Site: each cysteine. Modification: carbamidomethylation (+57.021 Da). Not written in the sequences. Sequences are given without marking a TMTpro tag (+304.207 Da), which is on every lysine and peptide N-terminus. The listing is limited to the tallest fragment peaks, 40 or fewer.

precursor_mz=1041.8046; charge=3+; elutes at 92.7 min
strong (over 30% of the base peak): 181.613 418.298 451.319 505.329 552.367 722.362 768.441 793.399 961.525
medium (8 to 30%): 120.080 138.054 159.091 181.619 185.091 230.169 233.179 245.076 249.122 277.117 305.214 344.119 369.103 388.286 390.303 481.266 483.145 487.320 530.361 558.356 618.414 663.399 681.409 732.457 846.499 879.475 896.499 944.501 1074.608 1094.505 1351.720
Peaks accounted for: y1 = 451.32, y2 = 552.37, y3 = 681.41, y4 = 768.44, y5 = 896.50, b1 = 418.30, b2 = 505.33, b3 = 618.41, b4 = 732.46, b5 = 846.50, b6 = 961.53, b7 = 1074.61, y3-18 = 663.40, y5-17 = 879.48, b2-18 = 487.32, b6-17 = 944.50, a1 = 390.30, FE-28 internal = 249.12, FE internal = 277.12, NND internal = 344.12, imm. F = 120.08, cleaved tag = 305.21
Proposed sequence: LSLNNDIFEANS[Phospho]DS[Phospho]DQQSETK
Confidence in the match: 99%
PTMs: phosphorylation on S12 and phosphorylation on S14
Molecular formula: C112[13C]14H203N29[15N]4O54P2
Error: -1.9 ppm
Bonds covered: 12 of 20
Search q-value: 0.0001

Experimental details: Sample origin: Homo sapiens. Sample conditions: strain: RPE1; material: cells; tmt mix: wild type and Cdh1 mutant, barasertib and untreated. The proteins underwent trypsin digestion. Precursors were fragmented using HCD; instrument: Orbitrap Eclipse.